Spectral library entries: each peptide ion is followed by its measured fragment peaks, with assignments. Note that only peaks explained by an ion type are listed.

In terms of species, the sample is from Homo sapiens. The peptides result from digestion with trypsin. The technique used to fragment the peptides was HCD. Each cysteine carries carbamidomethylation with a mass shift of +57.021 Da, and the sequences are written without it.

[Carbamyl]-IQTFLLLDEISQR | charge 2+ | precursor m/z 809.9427
101.071 23 Imm-Q
120.081 27 Imm-F
129.102 25 a1
157.097 18 b1
175.119 38 y1
212.103 26 internal-QT-18
216.098 7 internal-SQ
230.113 16 internal-QT
249.123 5 internal-TF
268.130 5 b2-17
285.155 36 b2
303.177 18 y2
368.193 100 b3-18
373.184 6 y3-17
377.180 6 internal-QTF
386.203 38 b3
390.209 53 y3
503.294 21 y4
515.261 89 b4-18
533.271 44 b4
614.323 6 y5-18
628.340 6 b5-18
632.335 43 y5
646.354 41 b5
722.895 7 y12-18^2
747.362 66 y6
759.441 13 b6
860.446 81 y7
973.530 72 y8
1086.615 59 y9
1233.685 19 y10
1334.725 19 y11
Chance of being right: 99%

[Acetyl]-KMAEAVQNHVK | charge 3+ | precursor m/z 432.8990
110.073 34 Imm-H
129.103 29 y1-18
130.087 41 y1-17
143.119 39 a1
147.114 37 y1
246.183 33 y2
272.127 48 internal-AEA
274.162 21 a2
302.156 70 b2
332.130 23 internal-MAE
351.178 27 internal-NHV
371.197 21 internal-AEAV
373.193 72 b3
380.171 24 internal-QNH
383.243 32 y3
403.167 24 internal-MAEA
474.242 7 a4
479.240 27 internal-VQNH
480.258 41 y4-17
484.228 23 b4-18
497.285 73 y4
502.235 50 b4
545.279 7 a5
555.269 7 b5-18
573.277 52 b5
608.321 100 y5-17
625.345 70 y5
707.391 14 y6-17
724.413 37 y6
795.456 34 y7
Chance of being right: 99%

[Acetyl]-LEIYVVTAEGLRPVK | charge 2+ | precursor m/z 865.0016
128.107 15 a1
129.102 3 y1-18
136.076 6 Imm-Y
147.113 5 y1
215.137 2 internal-EI-28
235.143 2 internal-YV-28
243.133 4 internal-EI
249.159 2 internal-IY-28
257.149 17 a2
263.139 5 internal-YV
267.135 7 b2-18
277.155 4 internal-IY
285.144 100 b2
343.233 10 y3
370.234 7 a3
376.221 5 internal-IYV
380.218 6 b3-18
398.228 93 b3
406.196 2 internal-EIY
499.332 5 y4
533.298 9 a4
535.320 4 y10^2
543.281 3 b4-18
561.291 57 b4
584.856 3 y11^2
612.418 2 y5
632.368 5 a5
660.359 34 b5
666.385 14 y12^2
669.438 21 y6
722.927 9 y13^2
759.426 8 b6
787.450 2 y14^2
798.482 18 y7
842.466 6 b7-18
855.991 6 prec-18^2
869.519 29 y8
952.549 2 y9-18
970.566 82 y9
1069.634 95 y10
1168.703 55 y11
1331.766 57 y12
1386.761 6 b12
1444.849 17 y13
1573.892 3 y14
1582.886 2 b14
Chance of being right: 99%